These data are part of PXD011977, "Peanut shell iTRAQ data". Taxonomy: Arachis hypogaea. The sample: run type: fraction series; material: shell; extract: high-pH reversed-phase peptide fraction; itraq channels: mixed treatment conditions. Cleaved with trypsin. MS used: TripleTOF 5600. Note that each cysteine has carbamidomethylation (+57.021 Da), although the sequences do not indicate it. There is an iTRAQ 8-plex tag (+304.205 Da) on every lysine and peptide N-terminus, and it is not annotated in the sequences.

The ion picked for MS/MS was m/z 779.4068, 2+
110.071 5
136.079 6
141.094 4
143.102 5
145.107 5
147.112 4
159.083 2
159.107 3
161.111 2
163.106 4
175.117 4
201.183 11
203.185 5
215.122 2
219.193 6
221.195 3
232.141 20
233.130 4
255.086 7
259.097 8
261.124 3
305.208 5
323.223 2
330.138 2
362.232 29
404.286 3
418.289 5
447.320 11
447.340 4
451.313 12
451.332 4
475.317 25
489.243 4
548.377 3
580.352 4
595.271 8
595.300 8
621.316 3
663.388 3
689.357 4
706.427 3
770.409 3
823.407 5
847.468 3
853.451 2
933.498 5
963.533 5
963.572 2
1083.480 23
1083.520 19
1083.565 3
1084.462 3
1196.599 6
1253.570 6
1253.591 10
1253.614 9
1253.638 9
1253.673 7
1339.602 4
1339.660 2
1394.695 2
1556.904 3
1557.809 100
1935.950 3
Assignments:
m/z 136.079: imm(Y)
m/z 175.117: y1
m/z 232.141: y2
m/z 330.138: y3-NH3
m/z 362.232: b1
m/z 447.320: a2
m/z 475.317: b2
m/z 770.409: parent-H2O++
m/z 823.407: y7
m/z 963.533: b6
m/z 1083.520: y9
m/z 1196.599: y10
Match: GIPYLN[Deamidated]TFDGR (prob. 0.95)
PTMs: deamidation on N6; Chemical formula: C64[13C]7H108N17[15N]O21; Calculated mass: 1556.8142 Da; Precursor error: -9.7 ppm; Explained intensity: 27%; Measured neutral mass: 1556.799 Da; Order not shown by the fragments: P3-Y4, L5-N6, T7-D9